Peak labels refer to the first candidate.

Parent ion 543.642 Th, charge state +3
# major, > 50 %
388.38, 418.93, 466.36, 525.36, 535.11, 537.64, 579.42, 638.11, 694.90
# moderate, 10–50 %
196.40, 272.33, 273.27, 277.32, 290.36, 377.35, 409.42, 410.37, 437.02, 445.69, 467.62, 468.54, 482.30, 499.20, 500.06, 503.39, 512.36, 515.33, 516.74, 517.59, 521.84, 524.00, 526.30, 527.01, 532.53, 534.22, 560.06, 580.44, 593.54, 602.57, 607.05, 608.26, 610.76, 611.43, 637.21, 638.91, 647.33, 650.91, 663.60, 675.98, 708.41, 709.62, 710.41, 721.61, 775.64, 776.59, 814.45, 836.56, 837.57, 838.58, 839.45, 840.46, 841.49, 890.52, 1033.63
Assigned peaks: 466.36: y3 +YQR; 579.42: y4 +I; 290.36: y4 2+; 775.64: y6 +PV; 388.38: y6 2+; 890.52: y7 +D; 445.69: y7 2+; 602.57: y10 2+ +QGK; 638.11: y11 2+ +A; 611.43: b6; 409.42: b4-NH3; 418.93: b8-H2O 2+; 580.44: y4 isotope; 776.59: y6 isotope
Interpretation: QLIAQGKDPVIYQR (firm)
PTMs: none
Theoretical neutral mass: 1627.9046 Da
Matched intensity: 33%
Bond coverage: 7 of 13
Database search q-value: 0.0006
Measured neutral mass: 1627.904 Da
Residues whose order the peaks leave open: Q1-I3, Q5-G6, P9-V10, Y12-R14

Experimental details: The study covers Bathymodiolus thermophilus and Bathymodiolus azoricus. Conditions of this sample: material: gill tissue. Proteolytic enzyme: trypsin. Fragment m/z values are accurate only to about 0.5.